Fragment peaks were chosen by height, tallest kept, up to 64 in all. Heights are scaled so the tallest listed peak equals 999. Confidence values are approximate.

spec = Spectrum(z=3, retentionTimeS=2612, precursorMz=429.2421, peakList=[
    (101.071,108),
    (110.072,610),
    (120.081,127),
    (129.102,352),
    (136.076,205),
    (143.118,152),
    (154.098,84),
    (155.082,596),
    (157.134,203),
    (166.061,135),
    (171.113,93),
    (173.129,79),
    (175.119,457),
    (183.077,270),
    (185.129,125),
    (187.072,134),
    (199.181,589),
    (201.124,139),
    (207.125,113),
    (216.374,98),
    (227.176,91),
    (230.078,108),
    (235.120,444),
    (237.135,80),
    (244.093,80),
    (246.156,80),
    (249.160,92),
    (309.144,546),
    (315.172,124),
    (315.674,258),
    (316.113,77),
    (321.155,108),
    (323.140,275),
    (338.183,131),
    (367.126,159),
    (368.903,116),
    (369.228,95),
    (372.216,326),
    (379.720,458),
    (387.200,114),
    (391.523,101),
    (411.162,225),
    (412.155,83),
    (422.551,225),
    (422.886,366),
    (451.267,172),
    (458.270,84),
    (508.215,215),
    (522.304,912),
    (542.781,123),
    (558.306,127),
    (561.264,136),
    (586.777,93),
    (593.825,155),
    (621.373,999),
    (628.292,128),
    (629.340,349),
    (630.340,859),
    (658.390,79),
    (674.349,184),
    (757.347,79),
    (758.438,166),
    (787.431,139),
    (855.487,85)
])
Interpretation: VAAEKEQELLR
P(correct): 90%
Chemical formula: C55H96N16O19; Monoisotopic mass: 1284.7038 Da; Share of listed intensity explained: 10%; Bonds covered: 6 of 10; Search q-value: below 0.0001; Order not shown by the fragments: A3-E4, Q7-L10
Peak identities: imm(Q) = 101.071 | a2 = 143.118 | b2 = 171.113 | y1 = 175.119 | y7(2+) = 458.270 | y9(2+) = 558.306 | y10(2+) = 593.825 | y5 = 658.390 | y6 = 787.431
Likely also present: QADNPHVALYR (3+, m/z 428.55): y2 = 338.183 | y3 = 451.267 | y4 = 522.304 | y5 = 621.373 | y7 = 855.487

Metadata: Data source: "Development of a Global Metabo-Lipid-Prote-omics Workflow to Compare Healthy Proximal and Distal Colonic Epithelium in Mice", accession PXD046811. Organism(s): Mus musculus. Proximal and distal colonic epithelium of healthy wild-type mice were compared using a combined metabolomics, lipidomics and proteomics workflow. Each colon region was sampled from four mice in three biopsies each. The proteomics data are label-free. The peptides result from digestion with trypsin. Instrument = Q Exactive HF-X; fragmentation = HCD.